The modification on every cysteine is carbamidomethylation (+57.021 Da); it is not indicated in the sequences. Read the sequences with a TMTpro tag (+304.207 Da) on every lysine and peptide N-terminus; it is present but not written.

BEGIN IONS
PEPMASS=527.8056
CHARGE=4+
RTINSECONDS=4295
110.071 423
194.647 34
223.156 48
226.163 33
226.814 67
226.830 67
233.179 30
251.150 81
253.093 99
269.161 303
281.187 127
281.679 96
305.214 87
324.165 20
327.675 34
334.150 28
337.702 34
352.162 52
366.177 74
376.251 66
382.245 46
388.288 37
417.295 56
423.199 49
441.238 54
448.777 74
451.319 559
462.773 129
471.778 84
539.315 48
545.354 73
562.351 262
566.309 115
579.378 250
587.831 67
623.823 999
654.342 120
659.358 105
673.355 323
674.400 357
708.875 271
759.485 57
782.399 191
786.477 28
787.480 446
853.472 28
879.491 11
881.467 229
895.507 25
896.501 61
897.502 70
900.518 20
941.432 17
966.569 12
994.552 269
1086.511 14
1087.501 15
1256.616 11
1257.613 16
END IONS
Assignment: AYDQVLHDVAIQK
Certainty: 0.99
Modified residues: only the fixed ones
Chemical formula: C83[13C]14H156N20[15N]4O27
Precursor mass error: +0.5 ppm
Intensity explained: 64%
Bond coverage: 12 of 12
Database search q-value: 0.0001
Measured neutral mass: 2107.193 Da
Matched peaks:
- 110.071: Imm-H
- 223.156: internal LH-CO
- 226.163: y1^2
- 251.150: internal LH
- 253.093: internal HD
- 281.679: y2-NH3^2
- 305.214: intact tag
- 352.162: internal HDV
- 366.177: internal LHD
- 376.251: b1
- 423.199: internal HDVA
- 451.319: y1
- 539.315: b2
- 562.351: y2-NH3
- 566.309: b7^2
- 579.378: y2
- 623.823: b8^2
- 654.342: b3
- 673.355: b9^2
- 708.875: b10^2
- 782.399: b4
- 853.472: a5
- 881.467: b5
- 994.552: b6

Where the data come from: Proteolysis: trypsin. The instrument used was Orbitrap Fusion Lumos.